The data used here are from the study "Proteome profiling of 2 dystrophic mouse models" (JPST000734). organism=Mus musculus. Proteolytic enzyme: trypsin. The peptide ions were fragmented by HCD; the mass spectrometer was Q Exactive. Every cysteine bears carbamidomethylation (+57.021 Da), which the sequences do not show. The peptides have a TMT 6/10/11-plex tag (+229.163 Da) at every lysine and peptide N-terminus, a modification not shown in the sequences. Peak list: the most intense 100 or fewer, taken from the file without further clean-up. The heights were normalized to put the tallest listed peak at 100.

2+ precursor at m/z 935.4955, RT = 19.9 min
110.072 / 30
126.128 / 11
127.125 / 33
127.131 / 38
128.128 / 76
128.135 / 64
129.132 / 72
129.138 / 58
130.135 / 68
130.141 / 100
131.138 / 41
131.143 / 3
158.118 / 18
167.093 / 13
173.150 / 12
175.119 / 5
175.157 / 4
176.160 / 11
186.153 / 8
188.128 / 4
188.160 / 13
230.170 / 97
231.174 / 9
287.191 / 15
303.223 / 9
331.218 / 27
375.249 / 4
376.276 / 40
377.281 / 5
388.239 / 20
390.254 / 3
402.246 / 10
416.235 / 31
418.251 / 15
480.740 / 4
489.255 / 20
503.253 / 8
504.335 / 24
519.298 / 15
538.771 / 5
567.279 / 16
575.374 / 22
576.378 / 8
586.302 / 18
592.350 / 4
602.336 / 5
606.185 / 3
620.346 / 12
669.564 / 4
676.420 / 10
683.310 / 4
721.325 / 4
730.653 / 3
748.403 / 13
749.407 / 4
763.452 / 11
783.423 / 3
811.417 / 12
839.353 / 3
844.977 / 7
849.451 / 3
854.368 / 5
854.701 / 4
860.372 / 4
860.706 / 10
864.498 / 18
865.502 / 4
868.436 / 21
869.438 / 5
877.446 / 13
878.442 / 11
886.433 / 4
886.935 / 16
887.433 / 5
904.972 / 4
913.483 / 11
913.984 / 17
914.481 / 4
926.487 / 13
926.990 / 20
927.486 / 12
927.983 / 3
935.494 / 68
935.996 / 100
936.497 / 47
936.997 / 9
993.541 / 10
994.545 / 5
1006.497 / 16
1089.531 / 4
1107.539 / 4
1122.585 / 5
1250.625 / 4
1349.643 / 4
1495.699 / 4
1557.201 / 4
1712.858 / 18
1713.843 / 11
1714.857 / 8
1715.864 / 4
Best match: TSTTQEETSTAQK [99%]
PTMs: only the fixed ones
Monoisotopic mass: 1868.9733 Da
Precursor mass error: +1.7 ppm
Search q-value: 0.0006
Protein: Interferon-activable protein 205-A (Ifi205a, Q8CGE8)
Species: Mus musculus
Measured neutral mass: 1868.976 Da
Stretches of unproven order: none
Fragment matches: y1 376.276; y2 504.335; y3 575.374; y4 676.420; y5 763.452; y6 864.498; y7 993.541; y8 1122.585; b1 331.218; b2 418.251; b3 519.298; b4 620.346; b5 748.403; b6 877.446; b7 1006.497; b8 1107.539; b4-18 602.336; b8-18 1089.531; a1 303.223; a2 390.254; a4 592.350; a6 849.451; precursor-18^2 926.487; precursor-17^2 926.990; precursor^2 935.494; tag ion 230.170; reporter 126.128; reporter 127.125; reporter 127.131; reporter 128.128; reporter 128.135; reporter 129.132; reporter 129.138; reporter 130.135; reporter 130.141; reporter 131.138; reporter 131.143; tag ion+i 231.174; y1+i 377.281; y3+i 576.378; b5+i 749.407; y6+i 865.502; b6+i 878.442; precursor-17^2+i 927.486; precursor-17^2+2i 927.983; precursor^2+i 935.996; precursor^2+2i 936.497; precursor^2+3i 936.997; y7+i 994.545